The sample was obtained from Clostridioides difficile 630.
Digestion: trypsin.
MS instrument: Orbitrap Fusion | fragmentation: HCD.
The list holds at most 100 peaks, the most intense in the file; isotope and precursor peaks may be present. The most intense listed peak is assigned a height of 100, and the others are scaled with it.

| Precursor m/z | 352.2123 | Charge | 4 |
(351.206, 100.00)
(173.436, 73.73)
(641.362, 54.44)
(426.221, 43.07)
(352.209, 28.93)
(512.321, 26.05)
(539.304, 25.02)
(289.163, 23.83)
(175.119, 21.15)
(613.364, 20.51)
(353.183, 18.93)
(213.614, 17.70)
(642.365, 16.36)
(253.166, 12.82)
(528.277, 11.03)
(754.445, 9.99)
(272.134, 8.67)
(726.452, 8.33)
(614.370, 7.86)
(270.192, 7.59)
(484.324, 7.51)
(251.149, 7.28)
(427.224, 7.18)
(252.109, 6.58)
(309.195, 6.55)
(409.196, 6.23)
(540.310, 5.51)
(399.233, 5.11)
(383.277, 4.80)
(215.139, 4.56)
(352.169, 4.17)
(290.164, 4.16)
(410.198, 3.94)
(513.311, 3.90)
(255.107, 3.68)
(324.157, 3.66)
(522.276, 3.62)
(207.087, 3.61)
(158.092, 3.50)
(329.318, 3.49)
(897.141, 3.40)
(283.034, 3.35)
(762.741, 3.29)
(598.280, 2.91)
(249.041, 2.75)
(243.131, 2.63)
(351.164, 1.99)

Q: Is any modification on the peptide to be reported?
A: No, nothing to report.

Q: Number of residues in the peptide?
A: 11 residues in total.

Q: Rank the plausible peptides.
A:
  LLRLEEILHNR, probability 0.98

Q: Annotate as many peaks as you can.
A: 158.092 y1-NH3 | 175.119 y1 | 213.614 y3++ | 272.134 y2-NH3 | 289.163 y2 | 290.164 y2 iso1 | 383.277 b3 | 399.233 internal RLE | 409.196 y3-NH3 | 426.221 y3 | 427.224 y3 iso1 | 512.321 internal LRLE | 522.276 y4-NH3 | 528.277 internal RLEE | 539.304 y4 | 540.310 y4 iso1 | 726.452 a6 | 754.445 b6

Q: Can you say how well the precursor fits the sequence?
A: The deviation from the calculated m/z of 352.2123 is 0.0 ppm.